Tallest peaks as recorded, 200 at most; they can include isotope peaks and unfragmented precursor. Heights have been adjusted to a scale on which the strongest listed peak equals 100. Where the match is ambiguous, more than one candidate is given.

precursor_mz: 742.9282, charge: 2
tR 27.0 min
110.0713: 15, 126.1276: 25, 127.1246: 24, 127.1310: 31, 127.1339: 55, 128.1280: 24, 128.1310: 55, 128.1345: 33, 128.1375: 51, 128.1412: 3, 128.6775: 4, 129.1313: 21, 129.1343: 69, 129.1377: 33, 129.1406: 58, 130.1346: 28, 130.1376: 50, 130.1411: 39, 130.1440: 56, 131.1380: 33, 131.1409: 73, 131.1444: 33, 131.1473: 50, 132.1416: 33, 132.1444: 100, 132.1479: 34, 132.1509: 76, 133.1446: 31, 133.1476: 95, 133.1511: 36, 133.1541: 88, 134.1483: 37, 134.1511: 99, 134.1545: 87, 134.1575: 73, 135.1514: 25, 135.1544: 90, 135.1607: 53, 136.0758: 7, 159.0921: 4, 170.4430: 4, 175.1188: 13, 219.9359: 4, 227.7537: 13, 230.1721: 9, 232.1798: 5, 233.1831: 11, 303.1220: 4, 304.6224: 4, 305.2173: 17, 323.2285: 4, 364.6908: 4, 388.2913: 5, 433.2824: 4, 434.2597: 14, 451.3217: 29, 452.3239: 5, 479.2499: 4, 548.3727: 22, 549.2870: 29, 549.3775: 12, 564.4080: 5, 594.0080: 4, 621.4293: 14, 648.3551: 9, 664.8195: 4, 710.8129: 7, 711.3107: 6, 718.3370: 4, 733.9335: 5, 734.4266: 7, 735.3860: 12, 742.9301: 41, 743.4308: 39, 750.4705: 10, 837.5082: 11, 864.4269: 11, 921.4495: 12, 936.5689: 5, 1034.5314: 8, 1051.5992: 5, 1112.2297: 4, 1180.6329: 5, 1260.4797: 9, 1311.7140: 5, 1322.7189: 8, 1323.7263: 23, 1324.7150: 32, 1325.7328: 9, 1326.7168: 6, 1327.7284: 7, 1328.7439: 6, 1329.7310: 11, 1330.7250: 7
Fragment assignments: y(1) (451.3217); y(2) (564.4080); y(3) (621.4293); y(4) (750.4705); y(5) (837.5082); y(6) (936.5689); y(7) (1051.5992); b(1) (434.2597); b(2) (549.2870); b(3) (648.3551); b(4) (735.3860); b(5) (864.4269); b(6) (921.4495); b(7) (1034.5314); precursor-H2O²⁺ (733.9335); precursor-NH3²⁺ (734.4266); precursor²⁺ (742.9301); intact tag (305.2173); reporter (126.1276); reporter (127.1246); reporter (127.1310); reporter (127.1339); reporter (128.1280); reporter (128.1310); reporter (128.1345); reporter (128.1375); reporter (128.1412); reporter (129.1313); reporter (129.1343); reporter (129.1377); reporter (129.1406); reporter (130.1346); reporter (130.1376); reporter (130.1411); reporter (130.1440); reporter (131.1380); reporter (131.1409); reporter (131.1444); reporter (131.1473); reporter (132.1416); reporter (132.1444); reporter (132.1479); reporter (132.1509); reporter (133.1446); reporter (133.1476); reporter (133.1511); reporter (133.1541); reporter (134.1483); reporter (134.1511); reporter (134.1545); reporter (134.1575); reporter (135.1514); reporter (135.1544); reporter (135.1607); y(1) isotope (452.3239); precursor²⁺ isotope (743.4308)
Candidates:
1. [TMTpro]-EDVSEGLK[TMTpro] (confidence 99%)
Modifications: a TMTpro tag on the N-terminus and a TMTpro tag on K8
Calculated monoisotopic mass: 1483.8379 Da
Precursor mass error: +2.6 ppm
Bonds covered: 7 of 7
From protein: DIS3-like exonuclease 2 (DIS3L2, Q8IYB7)
Protein positions: 57-64
Species: Homo sapiens
Order not fixed by the main ion series: none

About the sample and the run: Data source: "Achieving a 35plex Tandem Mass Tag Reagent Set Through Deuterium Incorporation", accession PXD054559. The sample is from Homo sapiens. Conditions of this sample: material: cells. The sample was digested using trypsin. Fragmentation type: HCD.